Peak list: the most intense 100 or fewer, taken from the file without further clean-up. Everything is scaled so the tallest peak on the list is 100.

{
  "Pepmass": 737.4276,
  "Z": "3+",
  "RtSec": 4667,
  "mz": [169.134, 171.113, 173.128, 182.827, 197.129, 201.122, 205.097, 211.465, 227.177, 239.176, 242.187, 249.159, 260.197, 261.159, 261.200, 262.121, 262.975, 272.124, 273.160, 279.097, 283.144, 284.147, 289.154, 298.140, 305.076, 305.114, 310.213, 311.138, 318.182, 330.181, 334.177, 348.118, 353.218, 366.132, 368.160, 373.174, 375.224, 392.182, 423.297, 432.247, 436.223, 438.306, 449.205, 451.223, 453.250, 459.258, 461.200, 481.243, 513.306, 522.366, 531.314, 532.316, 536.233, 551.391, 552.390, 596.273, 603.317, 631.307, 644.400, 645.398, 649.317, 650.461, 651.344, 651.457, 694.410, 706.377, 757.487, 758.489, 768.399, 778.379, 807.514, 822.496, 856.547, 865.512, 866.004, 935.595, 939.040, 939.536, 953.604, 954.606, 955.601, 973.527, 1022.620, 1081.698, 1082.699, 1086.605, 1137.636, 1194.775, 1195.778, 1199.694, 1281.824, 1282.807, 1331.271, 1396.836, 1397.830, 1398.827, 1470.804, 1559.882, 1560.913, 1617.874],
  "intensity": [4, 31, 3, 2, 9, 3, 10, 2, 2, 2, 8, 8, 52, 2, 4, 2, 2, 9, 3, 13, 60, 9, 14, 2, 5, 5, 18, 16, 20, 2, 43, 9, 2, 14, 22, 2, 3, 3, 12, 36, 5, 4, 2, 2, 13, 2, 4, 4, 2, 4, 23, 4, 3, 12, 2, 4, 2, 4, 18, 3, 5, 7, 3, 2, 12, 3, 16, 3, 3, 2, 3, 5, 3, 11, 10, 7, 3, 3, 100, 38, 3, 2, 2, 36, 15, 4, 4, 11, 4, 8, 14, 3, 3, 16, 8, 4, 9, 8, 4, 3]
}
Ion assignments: 260.197 y2 +LK, 375.224 y3 +D, 432.247 y4 +G, 531.314 y5 +V, 644.400 y6 +L, 757.487 y7 +L, 856.547 y8 +V, 953.604 y9 +P, 1081.698 y10 +K, 1194.775 y11 +I, 1281.824 y12 +S, 1396.836 y13 +D, 1559.882 y14 +Y, 865.512 y16++ +GL, 939.040 y17++ +F, 171.113 b2 +GL, 334.177 b3 +Y, 481.243 b4 +F, 651.344 b6 +GL, 242.187 y2-H2O, 513.306 y5-H2O, 935.595 y9-H2O, 453.250 a4, 169.134 internal PV-CO, 173.128 internal SI-CO, 197.129 internal PV, 201.122 internal SI, 205.097 internal FG, 227.177 internal LL, 272.124 internal VGD, 279.097 internal YD, 283.144 internal YF-CO, 310.213 internal PVL, 311.138 internal YF, 318.182 internal FGL, 348.118 internal YDS-H2O, 366.132 internal YDS, 368.160 internal YFG, 392.182 internal LYD, 423.297 internal PVLL, 438.306 internal IKPV, 449.205 internal GLYD, 522.366 internal PVLLV, 261.200 y2 isotope, 284.147 internal YF-CO isotope, 532.316 y5 isotope, 645.398 y6 isotope, 758.489 y7 isotope, 939.536 y17++ isotope, 954.606 y9 isotope, 955.601 y9 2nd isotope, 1082.699 y10 isotope, 1195.778 y11 isotope, 1397.830 y13 isotope, 1398.827 y13 2nd isotope
Interpretation: GLYFGLYDSIKPVLLVGDLK 90%
Molecular formula: C107H168N22O28 | Calculated monoisotopic mass: 2209.2398 Da | Precursor error: +9.6 ppm | Explained intensity: 81% | Bonds covered: 16 of 19 | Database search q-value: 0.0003 | Source protein: ADP/ATP translocase (SMACR_08176, A0A8S8ZKH8) | Protein positions: 196-215 | Species: Sordaria macrospora | Order not fixed by the main ion series: G1-L2, G5-L6, L19-K20

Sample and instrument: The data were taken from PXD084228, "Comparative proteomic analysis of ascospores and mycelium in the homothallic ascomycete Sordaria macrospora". The analysed material came from Sordaria macrospora. Sample details: genotype: wild type; medium: SWG medium. Enzymatic digestion was performed using trypsin. Acquisition: HCD on Q Exactive HF.